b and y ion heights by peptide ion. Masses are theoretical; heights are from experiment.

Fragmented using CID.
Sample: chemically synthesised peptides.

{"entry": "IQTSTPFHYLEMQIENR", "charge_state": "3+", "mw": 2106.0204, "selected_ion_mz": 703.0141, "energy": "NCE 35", "peaks": [[242.150, 80, "b2"], [266.148, 6, "y4²⁺"], [289.162, 21, "y2"], [330.177, 15, "y5²⁺"], [343.198, 31, "b3"], [395.697, 63, "y6²⁺"], [418.204, 99, "y3"], [430.230, 12, "b4"], [460.219, 33, "y7²⁺"], [531.277, 113, "b5"], [531.289, 113, "y4"], [538.264, 37, "b9²⁺"], [594.806, 66, "b10²⁺"], [598.292, 52, "y9²⁺"], [628.330, 44, "b6"], [659.327, 266, "b11²⁺"], [659.347, 266, "y5"], [666.822, 104, "y10²⁺"], [724.848, 86, "b12²⁺"], [740.356, 14, "y11²⁺"], [775.398, 10, "b7"], [788.877, 183, "b13²⁺"], [788.882, 183, "y12²⁺"], [790.388, 120, "y6"], [839.406, 75, "y13²⁺"], [845.419, 79, "b14²⁺"], [882.922, 193, "y14²⁺"], [909.940, 40, "b15²⁺"], [912.457, 26, "b8"], [919.430, 52, "y7"], [933.446, 1000, "y15²⁺"], [966.962, 31, "b16²⁺"], [997.475, 42, "y16²⁺"], [1032.514, 35, "y8"], [1075.521, 7, "b9"], [1188.605, 14, "b10"], [1195.578, 34, "y9"], [1317.647, 13, "b11"], [1332.636, 1, "y10"], [1448.688, 3, "b12"]]}

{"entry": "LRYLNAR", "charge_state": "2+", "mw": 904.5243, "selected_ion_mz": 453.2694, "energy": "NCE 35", "peaks": [[175.119, 182, "y1"], [237.145, 3, "y4²⁺"], [246.156, 49, "y2"], [270.192, 163, "b2"], [273.674, 2, "b4²⁺"], [318.677, 5, "y5²⁺"], [330.695, 13, "b5²⁺"], [360.199, 111, "y3"], [366.214, 14, "b6²⁺"], [396.727, 135, "y6²⁺"], [433.256, 63, "b3"], [473.283, 198, "y4"], [546.340, 140, "b4"], [636.346, 1000, "y5"], [660.383, 207, "b5"], [731.420, 318, "b6"], [792.448, 1, "y6"]]}

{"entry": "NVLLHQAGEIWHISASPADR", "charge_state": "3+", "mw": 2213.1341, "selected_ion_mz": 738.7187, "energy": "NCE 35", "peaks": [[214.119, 30, "b2"], [229.622, 13, "y4²⁺"], [289.176, 8, "b5²⁺"], [290.146, 19, "y2"], [327.203, 204, "b3"], [352.172, 4, "y7²⁺"], [353.206, 8, "b6²⁺"], [361.183, 7, "y3"], [417.235, 10, "b8²⁺"], [440.287, 49, "b4"], [458.236, 87, "y4"], [477.244, 155, "y9²⁺"], [538.298, 26, "b10²⁺"], [545.268, 177, "y5"], [570.283, 110, "y10²⁺"], [577.346, 84, "b5"], [616.305, 201, "y6"], [626.825, 151, "y11²⁺"], [631.338, 72, "b11²⁺"], [691.347, 123, "y12²⁺"], [699.867, 754, "b12²⁺"], [703.337, 1000, "y7"], [705.404, 211, "b6"], [755.376, 266, "y14²⁺"], [756.410, 454, "b13²⁺"], [776.441, 48, "b7"], [816.421, 499, "y8"], [819.405, 169, "y15²⁺"], [833.463, 33, "b8"], [835.444, 56, "b15²⁺"], [878.960, 83, "b16²⁺"], [887.935, 967, "y16²⁺"], [927.487, 9, "b17²⁺"], [944.477, 548, "y17²⁺"], [953.480, 139, "y9"], [962.505, 200, "b9"], [1001.019, 316, "y18²⁺"], [1020.518, 292, "b19²⁺"], [1050.553, 37, "y19²⁺"], [1075.589, 136, "b10"], [1139.559, 44, "y10"], [1252.643, 7, "y11"], [1261.669, 241, "b11"], [1381.686, 9, "y12"], [1438.707, 10, "y13"], [1509.745, 22, "y14"], [1511.812, 5, "b13"]]}